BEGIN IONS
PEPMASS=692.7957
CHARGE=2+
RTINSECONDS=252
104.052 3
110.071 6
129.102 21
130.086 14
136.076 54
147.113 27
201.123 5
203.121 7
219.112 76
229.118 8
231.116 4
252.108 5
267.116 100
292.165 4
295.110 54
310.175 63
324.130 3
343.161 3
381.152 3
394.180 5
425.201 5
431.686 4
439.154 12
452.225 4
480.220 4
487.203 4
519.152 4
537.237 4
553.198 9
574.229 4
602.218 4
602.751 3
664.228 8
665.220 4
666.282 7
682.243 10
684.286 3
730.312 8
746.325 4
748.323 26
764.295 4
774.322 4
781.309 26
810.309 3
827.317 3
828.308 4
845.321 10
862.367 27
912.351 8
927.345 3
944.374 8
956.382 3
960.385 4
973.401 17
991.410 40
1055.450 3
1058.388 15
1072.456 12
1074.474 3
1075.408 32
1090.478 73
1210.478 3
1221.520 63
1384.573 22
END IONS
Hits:
1. YMVENHGEDYK (very strong)
Formula: C60H85N15O21S
Monoisotopic mass: 1383.5765 Da
Share of listed intensity explained: 77%
Cleavages seen: 9 of 10
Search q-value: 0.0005
Order not shown by the fragments: G7-E8
Interpreted peaks: M immonium 104.052, H immonium 110.071, y1-H2O 129.102, y1-NH3 130.086, Y immonium 136.076, y1 147.113, internal-VE-CO 201.123, internal-MV-CO 203.121, internal-VE 229.118, internal-MV 231.116, internal-NH 252.108, a2 267.116, y2-H2O 292.165, b2 295.110, y2 310.175, internal-HGE 324.130, internal-VEN 343.161, internal-ENH 381.152, b3 394.180, y3 425.201, y7^2 431.686, internal-HGED 439.154, internal-VENH 480.220, y8-H2O^2 487.203, y10-NH3^2 602.751, precursor-NH3^2 684.286, y6-H2O 730.312, a6 746.325, y6 748.323, b6 774.322, y7 862.367, b8 960.385, y8-H2O 973.401, y8 991.410, b9-NH3 1058.388, b9 1075.408, y9 1090.478, y10 1221.520, precursor 1384.573

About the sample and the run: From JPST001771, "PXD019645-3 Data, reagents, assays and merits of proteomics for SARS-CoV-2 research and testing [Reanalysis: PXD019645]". Recorded for this sample: material: cells. Protein digestion was performed with trypsin. MS/MS acquired on Orbitrap Fusion Lumos.